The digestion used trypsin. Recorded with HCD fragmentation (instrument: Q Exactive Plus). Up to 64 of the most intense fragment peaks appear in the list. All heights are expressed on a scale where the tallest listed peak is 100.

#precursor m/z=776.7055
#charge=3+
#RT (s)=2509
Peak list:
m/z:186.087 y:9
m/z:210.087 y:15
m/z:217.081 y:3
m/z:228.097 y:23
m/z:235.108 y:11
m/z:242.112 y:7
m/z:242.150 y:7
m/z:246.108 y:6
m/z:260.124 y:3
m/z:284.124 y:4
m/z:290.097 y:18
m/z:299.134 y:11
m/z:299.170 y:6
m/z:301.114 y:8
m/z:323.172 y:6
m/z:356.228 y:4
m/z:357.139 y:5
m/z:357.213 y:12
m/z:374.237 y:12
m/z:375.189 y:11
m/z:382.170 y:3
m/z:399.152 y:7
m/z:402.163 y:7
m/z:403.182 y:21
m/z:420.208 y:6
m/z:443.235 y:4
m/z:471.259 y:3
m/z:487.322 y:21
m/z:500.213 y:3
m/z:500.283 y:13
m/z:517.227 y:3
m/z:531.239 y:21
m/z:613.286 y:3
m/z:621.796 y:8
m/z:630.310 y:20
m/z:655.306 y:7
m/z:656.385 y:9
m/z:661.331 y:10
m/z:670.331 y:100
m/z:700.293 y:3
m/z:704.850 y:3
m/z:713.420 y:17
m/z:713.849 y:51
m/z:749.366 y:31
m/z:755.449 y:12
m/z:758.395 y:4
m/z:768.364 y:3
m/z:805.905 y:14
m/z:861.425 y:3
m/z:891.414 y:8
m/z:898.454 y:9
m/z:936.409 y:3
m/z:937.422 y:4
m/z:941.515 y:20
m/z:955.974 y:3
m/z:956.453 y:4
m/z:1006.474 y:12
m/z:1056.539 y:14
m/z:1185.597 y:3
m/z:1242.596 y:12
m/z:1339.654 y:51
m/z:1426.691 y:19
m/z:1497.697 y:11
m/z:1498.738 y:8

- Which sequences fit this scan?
  ASSATDGQLASPGEN(deam)GEVRPGQAK
Posterior probability: 99%

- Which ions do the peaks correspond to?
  [(500.283, "y(5)"), (656.385, "y(6)"), (755.449, "y(7)"), (941.515, "y(9)"), (471.259, "y(9)^2"), (1056.539, "y(10)"), (1185.597, "y(11)"), (1242.596, "y(12)"), (621.796, "y(12)^2"), (1339.654, "y(13)"), (670.331, "y(13)^2"), (1426.691, "y(14)"), (713.849, "y(14)^2"), (749.366, "y(15)^2"), (805.905, "y(16)^2"), (898.454, "y(18)^2"), (955.974, "y(19)^2"), (1006.474, "y(20)^2"), (246.108, "b(3)"), (613.286, "y(12)-NH3^2"), (661.331, "y(13)-H2O^2"), (704.850, "y(14)-H2O^2"), (861.425, "y(17)-NH3^2"), (228.097, "b(3)-H2O"), (299.134, "b(4)-H2O"), (700.293, "b(8)-H2O"), (186.087, "internal-GQ"), (217.081, "internal-TD"), (242.112, "internal-SPG"), (242.150, "internal-QL"), (260.124, "internal-SAT"), (284.124, "internal-PGE"), (299.170, "internal-GQL"), (301.114, "internal-DGQ"), (399.152, "internal-PGEN(deam)"), (402.163, "internal-TDGQ")]

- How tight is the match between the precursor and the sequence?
  theoretical_mz=776.7069; error=-1.8 ppm.

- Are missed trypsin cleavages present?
  None present.